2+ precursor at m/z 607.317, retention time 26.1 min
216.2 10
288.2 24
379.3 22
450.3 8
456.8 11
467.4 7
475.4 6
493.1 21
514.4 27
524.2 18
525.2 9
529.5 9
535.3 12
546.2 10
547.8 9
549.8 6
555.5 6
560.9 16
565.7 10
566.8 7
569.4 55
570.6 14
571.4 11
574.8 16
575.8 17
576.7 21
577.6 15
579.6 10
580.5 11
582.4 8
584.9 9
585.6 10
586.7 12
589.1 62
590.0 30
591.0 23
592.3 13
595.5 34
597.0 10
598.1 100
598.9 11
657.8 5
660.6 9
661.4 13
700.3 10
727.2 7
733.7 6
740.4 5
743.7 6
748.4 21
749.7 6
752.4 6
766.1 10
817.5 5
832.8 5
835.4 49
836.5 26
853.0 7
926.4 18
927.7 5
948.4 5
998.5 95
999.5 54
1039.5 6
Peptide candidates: {"SKYSSFPELR": "99%"}
Chemical formula: C55H84N14O17
Monoisotopic mass: 1212.6139 Da
Explained intensity: 44%
Cleavages seen: 7 of 9
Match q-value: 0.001
From protein: Non-canonical E2 ubiquitin-conjugating enzyme C-terminal domain-containing protein (Tb11.01.1640, Q383U1)
Residues: 387-396
Organism: Trypanosoma brucei
Observed mass: 1212.619 Da
Interpreted peaks:
  598.1 parent-H2O++
  998.5 y8+
  999.5 y8+ iso1
  835.4 y7+
  514.4 y4+
  836.5 y7+ iso1
  288.2 y2+
  379.3 b3+
  748.4 y6+
  926.4 b8+
  661.4 y5+
  535.3 b5-H2O+
  216.2 b2+
  700.3 b6+
  1039.5 b9+
  817.5 y7-H2O+

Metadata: Sample source (organism): Trypanosoma brucei. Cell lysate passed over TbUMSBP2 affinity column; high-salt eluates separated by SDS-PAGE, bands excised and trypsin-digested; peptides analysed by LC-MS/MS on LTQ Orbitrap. The sample: material: cell lysate; treatment: affinity pull-down with TbUMSBP2 bait; extract: high-salt eluate, SDS-PAGE gel band, tryptic digest. Proteolysis: trypsin. Peptides were fragmented with CID and the spectra were recorded on LTQ Orbitrap. Low-resolution MS/MS; allow 0.5 m/z on fragment masses.